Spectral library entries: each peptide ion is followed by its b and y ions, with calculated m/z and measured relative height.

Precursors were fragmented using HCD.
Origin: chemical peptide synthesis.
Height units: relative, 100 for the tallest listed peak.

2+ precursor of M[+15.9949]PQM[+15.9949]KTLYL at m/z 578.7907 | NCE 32
132.102 37 y1+
245.095 16 b2+
295.165 100 y2+
373.154 17 b3+
375.170 8 b6++
431.712 10 b7++
505.273 33 y8++
513.243 9 b8++
520.189 5 b4+
637.392 10 y5+
648.284 10 b5+
749.332 16 b6+
784.427 14 y6+
862.416 26 b7+
912.486 5 y7+
1009.539 8 y8+
1025.479 3 b8+

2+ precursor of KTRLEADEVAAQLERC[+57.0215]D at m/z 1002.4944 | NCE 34
134.045 8 y1+
230.150 5 b2+
294.075 55 y2+
386.251 43 b3+
450.177 54 y3+
472.246 18 b8++
521.780 18 b9++
557.299 15 b10++
579.219 12 y4+
592.817 12 b11++
628.378 34 b5+
656.846 9 b12++
692.303 14 y5+
699.415 7 b6+
814.442 100 b7+
855.960 8 b15++
891.399 17 y7+
943.484 33 b8+
962.436 18 y8+

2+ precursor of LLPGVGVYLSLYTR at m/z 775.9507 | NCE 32
175.119 14 y1+
227.175 11 b2+
276.167 6 y2+
439.230 9 y3+
552.314 8 y4+
639.346 37 y5+
662.867 78 y12++
719.409 6 y13++
752.430 34 y6+
915.493 100 y7+
1014.562 18 y8+
1071.583 91 y9+
1170.652 13 y10+
1227.673 38 y11+
1324.726 35 y12+

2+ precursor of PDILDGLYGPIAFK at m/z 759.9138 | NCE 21
147.113 27 y1+
213.087 50 b2+
294.181 18 y2+
326.171 88 b3+
365.218 31 y3+
439.255 54 b4+
554.282 100 b5+
575.355 26 y5+
632.377 74 y6+
724.388 49 b7+
795.440 88 y7+
887.451 36 b8+
908.524 14 y8+
965.545 82 y9+
1080.572 81 y10+
1154.609 13 b11+
1193.656 50 y11+
1225.646 18 b12+
1306.741 19 y12+

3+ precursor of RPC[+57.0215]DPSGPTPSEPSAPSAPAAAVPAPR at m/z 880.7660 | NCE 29
175.119 11 y1+
425.251 17 y9++
440.262 29 y4+
460.769 4 y10++
484.716 3 b9++
529.219 27 b4+
533.243 7 b10++
539.330 8 y5+
552.812 28 y12++
576.759 4 b11++
588.330 8 y13++
610.367 9 y6+
641.280 12 b12++
680.373 19 y15++
681.404 8 y7+
713.304 10 b6+
733.322 4 b14++
752.441 5 y8+
768.841 7 b15++
770.325 11 b7+
836.936 6 y18++
849.494 100 y9+
920.531 9 y10+
968.425 50 b9+
1007.563 10 y11+
1104.616 97 y12+
1175.653 12 y13+
1281.553 41 b12+
1359.738 29 y15+
1536.675 10 b15+

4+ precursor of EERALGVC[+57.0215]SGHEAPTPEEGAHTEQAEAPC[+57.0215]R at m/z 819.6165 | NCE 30
175.119 5 y1+
432.202 16 y3+
486.231 3 b4+
503.239 22 y4+
531.238 1 y9++
561.246 2 y15+++
598.777 48 b11++
599.767 31 y10++
627.279 2 y17+++
632.282 12 y5+
635.286 2 y11++
656.336 4 b6+
663.299 93 b12++
663.796 70 y12++
698.817 100 b13++
703.319 17 y6+
728.318 11 y13++
738.999 17 b21+++
739.659 19 y20+++
747.344 4 b14++
755.405 10 b7+
758.666 6 y21+++
772.682 12 b22+++
797.868 20 b15++
831.378 19 y7+
841.365 57 y15++
858.382 10 b24+++
882.061 4 b25+++
891.889 8 y16++
910.915 9 b17++
915.435 5 b8+
925.075 11 b26+++
940.416 74 y17++
948.755 6 b27+++
954.424 2 y27+++
960.420 22 y8+
975.437 9 b18++
975.934 41 y18++
1002.467 4 b9+
1003.947 7 b19++
1039.466 19 b20++
1040.455 25 y19++
1059.489 20 b10+
1061.468 29 y9+
1108.985 4 y20++
1198.527 6 y10+
1325.590 3 b12+
1326.586 4 y12+
1396.627 4 b13+

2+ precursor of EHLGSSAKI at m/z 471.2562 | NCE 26
132.102 14 y1+
260.197 23 y2+
267.109 86 b2+
331.234 4 y3+
380.193 47 b3+
405.709 33 b8++
406.735 37 y8++
418.266 7 y4+
437.214 3 b4+
505.298 8 y5+
524.246 5 b5+
562.320 84 y6+
611.278 6 b6+
675.404 100 y7+
682.315 46 b7+
810.410 16 b8+

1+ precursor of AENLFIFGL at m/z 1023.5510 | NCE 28
315.130 74 b3+
336.192 14 y3+
428.214 72 b4+
449.276 12 y4+
575.282 100 b5+
688.366 34 b6+
835.435 17 b7+

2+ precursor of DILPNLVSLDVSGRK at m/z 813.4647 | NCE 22
229.118 10 b2+
342.202 10 b3+
447.267 2 y4+
546.336 5 y5+
642.867 100 y12++
661.363 4 y6+
666.382 3 b6+
699.409 25 y13++
755.951 13 y14++
765.451 7 b7+
861.479 12 y8+
960.547 8 y9+
1073.631 2 y10+
1284.727 20 y12+